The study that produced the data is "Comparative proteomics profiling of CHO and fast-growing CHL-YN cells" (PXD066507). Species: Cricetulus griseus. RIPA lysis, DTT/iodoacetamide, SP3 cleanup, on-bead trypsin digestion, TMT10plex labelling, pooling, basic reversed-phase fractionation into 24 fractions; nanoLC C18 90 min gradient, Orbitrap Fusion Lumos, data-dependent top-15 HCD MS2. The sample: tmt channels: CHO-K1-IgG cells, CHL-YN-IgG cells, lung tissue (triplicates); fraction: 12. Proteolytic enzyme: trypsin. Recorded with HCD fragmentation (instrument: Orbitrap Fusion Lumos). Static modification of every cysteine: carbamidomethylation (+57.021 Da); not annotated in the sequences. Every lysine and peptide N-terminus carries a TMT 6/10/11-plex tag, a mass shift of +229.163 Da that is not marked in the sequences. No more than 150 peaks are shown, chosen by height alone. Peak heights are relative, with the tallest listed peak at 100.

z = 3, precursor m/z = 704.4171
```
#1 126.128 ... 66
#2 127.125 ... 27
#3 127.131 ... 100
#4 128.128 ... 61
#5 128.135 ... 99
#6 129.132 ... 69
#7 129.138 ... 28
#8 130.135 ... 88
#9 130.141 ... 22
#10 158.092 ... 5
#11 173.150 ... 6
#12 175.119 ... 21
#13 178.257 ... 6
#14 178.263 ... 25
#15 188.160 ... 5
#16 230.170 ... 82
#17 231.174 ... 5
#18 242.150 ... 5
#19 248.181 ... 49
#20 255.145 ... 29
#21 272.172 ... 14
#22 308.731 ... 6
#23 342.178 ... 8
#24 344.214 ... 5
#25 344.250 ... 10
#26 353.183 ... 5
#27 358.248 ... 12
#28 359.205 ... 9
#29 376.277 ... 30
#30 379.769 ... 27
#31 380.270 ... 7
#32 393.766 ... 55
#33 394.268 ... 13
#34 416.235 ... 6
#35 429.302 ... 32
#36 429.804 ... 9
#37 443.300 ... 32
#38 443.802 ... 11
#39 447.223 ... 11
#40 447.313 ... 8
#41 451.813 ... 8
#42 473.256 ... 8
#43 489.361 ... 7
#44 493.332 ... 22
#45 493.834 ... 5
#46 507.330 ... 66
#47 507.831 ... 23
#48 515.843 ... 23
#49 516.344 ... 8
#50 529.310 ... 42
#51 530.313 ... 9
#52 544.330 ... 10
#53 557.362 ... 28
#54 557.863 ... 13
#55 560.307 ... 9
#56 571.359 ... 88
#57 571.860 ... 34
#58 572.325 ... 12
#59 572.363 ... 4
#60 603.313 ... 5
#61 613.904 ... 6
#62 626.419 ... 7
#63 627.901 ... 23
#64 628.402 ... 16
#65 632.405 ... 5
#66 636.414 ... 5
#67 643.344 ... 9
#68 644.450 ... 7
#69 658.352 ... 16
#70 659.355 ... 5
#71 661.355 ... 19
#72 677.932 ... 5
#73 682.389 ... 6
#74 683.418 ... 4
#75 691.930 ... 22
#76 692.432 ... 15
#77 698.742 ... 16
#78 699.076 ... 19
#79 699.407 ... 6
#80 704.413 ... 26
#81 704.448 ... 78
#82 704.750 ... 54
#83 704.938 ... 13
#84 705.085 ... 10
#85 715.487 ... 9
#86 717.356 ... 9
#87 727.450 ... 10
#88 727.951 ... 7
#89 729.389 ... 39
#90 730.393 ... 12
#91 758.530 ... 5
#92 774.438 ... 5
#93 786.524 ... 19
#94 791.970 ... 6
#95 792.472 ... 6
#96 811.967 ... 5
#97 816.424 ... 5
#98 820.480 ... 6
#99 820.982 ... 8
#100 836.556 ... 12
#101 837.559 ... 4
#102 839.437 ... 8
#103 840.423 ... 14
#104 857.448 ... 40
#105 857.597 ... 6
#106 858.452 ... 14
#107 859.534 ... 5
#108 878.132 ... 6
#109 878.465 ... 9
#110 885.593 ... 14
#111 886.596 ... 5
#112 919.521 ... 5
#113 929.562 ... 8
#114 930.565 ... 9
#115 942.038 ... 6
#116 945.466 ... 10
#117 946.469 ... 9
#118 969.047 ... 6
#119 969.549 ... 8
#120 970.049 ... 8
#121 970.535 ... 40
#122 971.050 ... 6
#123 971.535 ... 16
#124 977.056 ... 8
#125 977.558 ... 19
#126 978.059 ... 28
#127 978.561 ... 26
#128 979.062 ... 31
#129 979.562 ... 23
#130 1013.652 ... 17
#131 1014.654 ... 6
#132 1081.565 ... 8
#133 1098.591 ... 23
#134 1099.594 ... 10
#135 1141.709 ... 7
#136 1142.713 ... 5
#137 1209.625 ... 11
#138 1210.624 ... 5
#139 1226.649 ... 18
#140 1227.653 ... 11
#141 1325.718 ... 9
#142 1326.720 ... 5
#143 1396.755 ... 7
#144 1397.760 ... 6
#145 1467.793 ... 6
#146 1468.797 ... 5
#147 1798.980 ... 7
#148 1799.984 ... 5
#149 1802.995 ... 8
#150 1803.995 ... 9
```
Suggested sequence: GKAAVQQLQAEGLSPR (99%)
Mods: only the fixed ones | Elemental formula: C86[13C]8H161N25[15N]2O27 | Precursor error: +1.4 ppm | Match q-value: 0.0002 | Observed mass: 2110.229 Da | Order not shown by the fragments: G1-K2
Fragment assignments: 126.13 reporter, 127.13 reporter, 127.13 reporter, 128.13 reporter, 128.14 reporter, 129.13 reporter, 129.14 reporter, 130.14 reporter, 130.14 reporter, 158.09 y1-NH3, 175.12 y1, 230.17 tag ion, 231.17 tag ion isotope, 242.15 internal-QL, 255.15 y2-NH3, 272.17 y2, 342.18 y3-NH3, 358.25 b3²⁺, 359.21 y3, 393.77 b4²⁺, 394.27 b4²⁺ isotope, 429.30 internal-KA, 443.30 b5²⁺, 443.80 b5²⁺ isotope, 507.33 b6²⁺, 507.83 b6²⁺ isotope, 529.31 y5, 530.31 y5 isotope, 571.36 b7²⁺, 571.86 b7²⁺ isotope, 572.36 b7²⁺ 2nd isotope, 627.90 b8²⁺, 628.40 b8²⁺ isotope, 644.45 b2, 658.35 y6, 659.36 y6 isotope, 683.42 b9-NH3²⁺, 691.93 b9²⁺, 692.43 b9²⁺ isotope, 698.74 precursor-NH3³⁺, 699.08 precursor-NH3³⁺ isotope, 699.41 precursor-NH3³⁺ 2nd isotope, 704.41 precursor³⁺, 704.75 precursor³⁺ isotope, 705.09 precursor³⁺ 2nd isotope, 715.49 b3, 727.45 b10²⁺, 727.95 b10²⁺ isotope, 729.39 y7, 730.39 y7 isotope, 758.53 a4, 786.52 b4, 791.97 b11²⁺, 792.47 b11²⁺ isotope, 811.97 b12-NH3²⁺, 820.48 b12²⁺, 820.98 b12²⁺ isotope, 839.44 y8-H2O, 840.42 y8-NH3, 857.45 y8, 857.60 a5, 858.45 y8 isotope, 885.59 b5, 886.60 b5 isotope, 970.54 y9, 971.54 y9 isotope, 1013.65 b6, 1014.65 b6 isotope, 1081.57 y10-NH3, 1098.59 y10, 1099.59 y10 isotope, 1141.71 b7, 1142.71 b7 isotope, 1209.63 y11-NH3, 1210.62 y11-NH3 isotope, 1226.65 y11, 1227.65 y11 isotope, 1325.72 y12, 1326.72 y12 isotope, 1396.76 y13, 1397.76 y13 isotope, 1467.79 y14, 1468.80 y14 isotope